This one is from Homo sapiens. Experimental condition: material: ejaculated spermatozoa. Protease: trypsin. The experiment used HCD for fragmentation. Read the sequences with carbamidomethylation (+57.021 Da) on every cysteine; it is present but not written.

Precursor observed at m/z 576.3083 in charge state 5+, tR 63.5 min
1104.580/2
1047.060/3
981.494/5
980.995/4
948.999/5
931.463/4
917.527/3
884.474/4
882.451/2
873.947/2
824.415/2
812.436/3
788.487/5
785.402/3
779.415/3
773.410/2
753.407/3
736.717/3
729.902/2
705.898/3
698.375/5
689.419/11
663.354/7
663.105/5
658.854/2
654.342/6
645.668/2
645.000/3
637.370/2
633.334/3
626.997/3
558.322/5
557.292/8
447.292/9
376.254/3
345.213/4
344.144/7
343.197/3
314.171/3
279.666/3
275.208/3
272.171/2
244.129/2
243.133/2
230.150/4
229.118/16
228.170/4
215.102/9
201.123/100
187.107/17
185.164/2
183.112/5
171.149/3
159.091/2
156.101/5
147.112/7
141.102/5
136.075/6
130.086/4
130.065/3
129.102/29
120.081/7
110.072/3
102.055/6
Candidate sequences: {"DIDVVKDPVEDELHKEVEVIEATKK": "secure, 99%"}
Calculated monoisotopic mass: 2876.5019 Da | Precursor error: +1.1 ppm | Protein match: Tektin-2 (TEKT2, Q9UIF3) | Location: 125-149 | Residues the ladder does not order: D1-I2, D11-L13, K15-E16, I20-E21
Matched peaks:
147.11 y_1 +K
275.21 y_2 +K
376.25 y_3 +T
447.29 y_4 +A
689.42 y_6 +IE
345.21 y_6 2+
788.49 y_7 +V
917.53 y_8 +E
637.37 y_11 2+ +KEV
705.90 y_12 2+ +H
884.47 y_15 2+ +DEL
949.00 y_16 2+ +E
1047.06 y_18 2+ +PV
698.38 y_18 3+
1104.58 y_19 2+ +D
736.72 y_19 3+
779.42 y_20 3+ +K
812.44 y_21 3+ +V
229.12 b_2 +DI
344.14 b_3 +D
785.40 b_7
882.45 b_8 +P
931.46 b_16 2+
981.00 b_17 2+ +V
129.10 y_1-H2O
130.09 y_1-NH3
558.32 y_5-H2O
279.67 y_5-H2O 2+
201.12 a_2
187.11 internal DV-CO
215.10 internal DV
228.17 internal VK
230.15 internal TK
243.13 internal EL
244.13 internal KD
314.17 internal DVV
343.20 internal VKD
102.06 immonium E
110.07 immonium H
981.49 b_17 2+ isotope